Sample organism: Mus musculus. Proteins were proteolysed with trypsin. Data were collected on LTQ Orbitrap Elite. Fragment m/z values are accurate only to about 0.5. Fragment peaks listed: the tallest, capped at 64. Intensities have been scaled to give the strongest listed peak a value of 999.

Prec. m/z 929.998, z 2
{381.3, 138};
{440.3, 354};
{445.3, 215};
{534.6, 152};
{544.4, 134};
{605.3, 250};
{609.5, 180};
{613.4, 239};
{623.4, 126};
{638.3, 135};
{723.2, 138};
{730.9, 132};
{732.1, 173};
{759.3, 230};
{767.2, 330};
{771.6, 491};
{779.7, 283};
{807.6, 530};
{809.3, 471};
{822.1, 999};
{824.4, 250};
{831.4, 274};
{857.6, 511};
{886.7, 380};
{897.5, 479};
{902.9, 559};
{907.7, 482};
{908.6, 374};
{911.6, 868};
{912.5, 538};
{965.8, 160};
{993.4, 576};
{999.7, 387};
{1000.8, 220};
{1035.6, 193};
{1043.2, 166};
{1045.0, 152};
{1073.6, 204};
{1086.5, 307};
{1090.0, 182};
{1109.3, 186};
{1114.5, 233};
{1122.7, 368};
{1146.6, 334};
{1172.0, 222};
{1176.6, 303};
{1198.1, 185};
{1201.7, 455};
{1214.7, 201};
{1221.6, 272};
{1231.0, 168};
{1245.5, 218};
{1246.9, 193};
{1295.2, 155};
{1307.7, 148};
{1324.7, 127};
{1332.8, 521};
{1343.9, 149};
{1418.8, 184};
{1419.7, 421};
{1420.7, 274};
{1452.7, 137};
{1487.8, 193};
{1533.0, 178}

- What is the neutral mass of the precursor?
  1857.981 Da, which is the difference m/z − 1.00728 multiplied by 2.

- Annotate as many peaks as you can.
  y4 = 445.3, y5 = 544.4, y7 = 771.6, y8 = 886.7, y9 = 999.7, y11 = 1201.7, y12 = 1332.8, y13 = 1419.7, y14 = 1533.0, y14++ = 767.2, b4 = 440.3, y9 isotope = 1000.8, y13 isotope = 1420.7

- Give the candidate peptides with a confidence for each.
  TPQISMSDIDLNVK(+8)GPK(+8)
Conf.: 99%

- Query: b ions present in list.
  b4.

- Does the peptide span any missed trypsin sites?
  No.

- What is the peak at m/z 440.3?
  Assignment for m/z 440.3: b4, i.e. the first 4 residues (TPQI), charge 1+.

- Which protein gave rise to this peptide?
  AHNAK nucleoprotein (Ahnak, E9Q616), residues 4294 to 4310.